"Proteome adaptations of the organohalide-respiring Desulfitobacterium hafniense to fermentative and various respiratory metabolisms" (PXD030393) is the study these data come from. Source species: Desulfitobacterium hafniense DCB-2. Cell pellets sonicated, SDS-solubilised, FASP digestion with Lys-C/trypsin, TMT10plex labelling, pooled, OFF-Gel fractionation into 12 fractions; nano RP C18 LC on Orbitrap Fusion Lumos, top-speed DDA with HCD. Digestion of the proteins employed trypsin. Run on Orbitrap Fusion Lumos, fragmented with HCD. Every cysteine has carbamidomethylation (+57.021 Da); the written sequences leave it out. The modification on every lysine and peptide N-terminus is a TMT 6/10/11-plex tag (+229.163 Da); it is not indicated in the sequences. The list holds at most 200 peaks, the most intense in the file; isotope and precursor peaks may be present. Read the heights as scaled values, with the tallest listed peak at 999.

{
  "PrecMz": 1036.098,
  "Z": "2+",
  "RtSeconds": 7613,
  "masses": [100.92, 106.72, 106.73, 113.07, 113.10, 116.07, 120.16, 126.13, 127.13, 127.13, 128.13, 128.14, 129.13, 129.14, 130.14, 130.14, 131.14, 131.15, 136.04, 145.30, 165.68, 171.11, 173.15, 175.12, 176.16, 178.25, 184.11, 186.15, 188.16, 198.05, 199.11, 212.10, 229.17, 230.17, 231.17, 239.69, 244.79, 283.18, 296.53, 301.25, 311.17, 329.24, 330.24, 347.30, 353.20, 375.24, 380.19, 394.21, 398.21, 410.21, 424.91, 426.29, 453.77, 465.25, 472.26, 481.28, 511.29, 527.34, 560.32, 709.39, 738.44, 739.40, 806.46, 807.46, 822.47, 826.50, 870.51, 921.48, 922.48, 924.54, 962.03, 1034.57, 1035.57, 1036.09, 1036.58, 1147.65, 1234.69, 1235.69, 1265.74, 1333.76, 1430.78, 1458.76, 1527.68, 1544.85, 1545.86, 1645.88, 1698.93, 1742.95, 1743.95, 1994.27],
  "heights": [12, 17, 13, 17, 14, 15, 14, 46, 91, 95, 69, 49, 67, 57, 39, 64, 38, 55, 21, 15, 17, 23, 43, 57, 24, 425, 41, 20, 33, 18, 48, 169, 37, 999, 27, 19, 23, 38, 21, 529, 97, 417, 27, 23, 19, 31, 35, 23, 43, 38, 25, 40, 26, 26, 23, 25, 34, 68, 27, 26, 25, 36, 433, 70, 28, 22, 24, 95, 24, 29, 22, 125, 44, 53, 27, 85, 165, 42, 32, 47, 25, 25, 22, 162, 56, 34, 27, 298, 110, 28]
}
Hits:
1. VPTPNVSLIDFVANLSR (prob. 99%)
Modified residues: only the fixed ones | Elemental formula: C91[13C]4H156N23[15N]O27 | Calculated mass: 2070.1676 Da | Explained intensity: 77% | Cleavages seen: 11 of 16 | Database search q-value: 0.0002 | Protein: Glyceraldehyde-3-phosphate dehydrogenase (Dhaf_2756, B8FWG9) | Protein positions: 235-251 | Protein's organism: Desulfitobacterium hafniense
Interpreted peaks:
* 230.17 = tag ion
* 301.25 = a1
* 806.46 = y7
* 329.24 = b1
* 1742.95 = y16
* 212.10 = internal PN
* 1234.69 = y11
* 1544.85 = y14
* 1743.95 = y16 isotope
* 311.17 = internal PNV
* 921.48 = y8
* 127.13 = tag reporter
* 127.13 = tag reporter
* 1147.65 = y10
* 807.46 = y7 isotope
* 128.13 = tag reporter
* 527.34 = b3
* 129.13 = tag reporter
* 130.14 = tag reporter
* 129.14 = tag reporter
* 175.12 = y1
* 1545.86 = y14 isotope
* 131.15 = tag reporter
* 1036.09 = p^2+
* 128.14 = tag reporter
* 199.11 = internal PT
* 1333.76 = y12
* 126.13 = tag reporter
* 398.21 = internal PNVS
* 1235.69 = y11 isotope
* 184.11 = internal PN-CO
* 426.29 = b2
* 130.14 = tag reporter
* 410.21 = internal PTPN
* 131.14 = tag reporter
* 511.29 = internal PNVSL
* 1265.74 = b10
* 375.24 = y3
* 924.54 = b7
* 560.32 = y5
* 231.17 = tag ion isotope
* 330.24 = b1 isotope
* 738.44 = b5
* 1430.78 = y13-NH3
* 922.48 = y8 isotope
* 472.26 = y4-NH3
* 171.11 = internal VA